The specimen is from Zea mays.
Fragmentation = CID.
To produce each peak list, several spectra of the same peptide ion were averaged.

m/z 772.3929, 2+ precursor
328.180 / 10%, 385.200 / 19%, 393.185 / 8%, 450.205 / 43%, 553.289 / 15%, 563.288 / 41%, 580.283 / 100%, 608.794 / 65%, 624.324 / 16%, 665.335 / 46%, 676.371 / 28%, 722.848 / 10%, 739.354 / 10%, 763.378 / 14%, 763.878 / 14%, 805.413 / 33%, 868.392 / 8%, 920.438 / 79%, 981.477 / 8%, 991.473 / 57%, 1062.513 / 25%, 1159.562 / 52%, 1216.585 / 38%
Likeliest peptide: VDLGPAADEIIGSMR (99%)
Molecular formula: C65H110N18O23S; Calculated mass: 1542.7712 Da; Intensity explained: 100%
Identified fragments: b3+ 328.180 | b4+ 385.200 | y3+ 393.185 | y4+ 450.205 | b6+ 553.289 | y5+ 563.288 | y11++ 580.283 | y12++ 608.794 | b7+ 624.324 | y13++ 665.335 | y6+ 676.371 | y14++ 722.848 | b8+ 739.354 | prec-H2O++ 763.378 | prec-H2O++ isotope 763.878 | y7+ 805.413 | b9+ 868.392 | y8+ 920.438 | b10+ 981.477 | y9+ 991.473 | y10+ 1062.513 | y11+ 1159.562 | y12+ 1216.585